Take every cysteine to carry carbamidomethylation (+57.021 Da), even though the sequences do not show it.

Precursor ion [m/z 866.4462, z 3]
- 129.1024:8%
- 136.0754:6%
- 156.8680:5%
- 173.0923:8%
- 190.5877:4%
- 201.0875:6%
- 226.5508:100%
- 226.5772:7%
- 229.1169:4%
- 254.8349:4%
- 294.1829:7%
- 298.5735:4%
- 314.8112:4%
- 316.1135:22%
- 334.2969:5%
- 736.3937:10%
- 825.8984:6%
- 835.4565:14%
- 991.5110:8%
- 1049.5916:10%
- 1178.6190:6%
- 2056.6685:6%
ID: AEDLYDKEKVDLETIVVEDVFK, 90%
Modifications: none
Formula: C117H185N25O41
Theoretical neutral mass: 2596.3160 Da
Error: +0.3 ppm
Intensity explained: 38%
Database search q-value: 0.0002
What each peak is: 294.1829 (y(2)), 736.3937 (y(6)), 835.4565 (y(7)), 1049.5916 (y(9)), 1178.6190 (y(10)), 201.0875 (b(2)), 316.1135 (b(3)), 129.1024 (y(1)-H2O), 173.0923 (a(2)), 136.0754 (imm Y)

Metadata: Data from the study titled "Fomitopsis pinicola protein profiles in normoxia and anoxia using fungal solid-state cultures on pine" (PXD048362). The sample was obtained from Fomitopsis pinicola. The peptides result from digestion with trypsin. Measured on Orbitrap Exploris 480.